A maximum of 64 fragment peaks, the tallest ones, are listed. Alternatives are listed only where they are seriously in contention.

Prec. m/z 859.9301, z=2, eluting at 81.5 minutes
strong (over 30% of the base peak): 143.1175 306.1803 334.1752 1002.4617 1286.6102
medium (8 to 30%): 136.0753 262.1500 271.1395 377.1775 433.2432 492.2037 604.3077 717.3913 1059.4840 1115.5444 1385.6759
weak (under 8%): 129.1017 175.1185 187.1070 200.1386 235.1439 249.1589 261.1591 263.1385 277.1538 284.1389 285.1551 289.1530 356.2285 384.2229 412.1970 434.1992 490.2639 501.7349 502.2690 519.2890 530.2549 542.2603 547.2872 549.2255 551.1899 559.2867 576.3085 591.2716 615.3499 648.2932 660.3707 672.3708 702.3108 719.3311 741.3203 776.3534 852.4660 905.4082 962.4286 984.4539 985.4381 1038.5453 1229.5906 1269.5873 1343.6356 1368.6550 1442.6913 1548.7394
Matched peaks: a2 (306.1803) | y8 (1002.4617) | a1 (143.1175) | b2 (334.1752) | y11 (1286.6102) | y2 (262.1500) | y12 (1385.6759) | b6 (717.3913) | b3 (433.2432) | b5 (604.3077) | Y immonium (136.0753) | internal VGN (271.1395) | y9 (1115.5444) | y4 (492.2037) | y3 (377.1775) | y5 (591.2716) | y10 (1229.5906) | y6 (719.3311) | internal VGNL (384.2229) | y7 (905.4082) | b4 (490.2639) | internal GNL (285.1551) | internal PWQ (412.1970) | y8 2+ (501.7349) | a5 (576.3085) | internal YVGN (434.1992) | internal YV-CO (235.1439) | internal PW (284.1389) | y11-NH3 (1269.5873) | y1 (175.1185) | y12-NH3 (1368.6550) | y8-NH3 (985.4381) | y13 (1548.7394) | internal PWQVDD (741.3203) | internal YV (263.1385) | y8-H2O (984.4539)
Putative peptide: [Carbamidomethyl]-IYVGNLPWQVDDSR - highly likely
Mods: carbamidomethylation on the N-terminus
Chemical formula: C77H115N21O24
Mass error: +1.9 ppm
Bond coverage: 13 of 13
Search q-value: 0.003
Observed mass: 1717.846 Da

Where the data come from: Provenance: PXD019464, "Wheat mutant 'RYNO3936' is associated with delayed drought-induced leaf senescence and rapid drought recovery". Sample organism: Triticum aestivum. Sample details: material: leaf. The sample was digested using trypsin. Spectrometer: Orbitrap Fusion.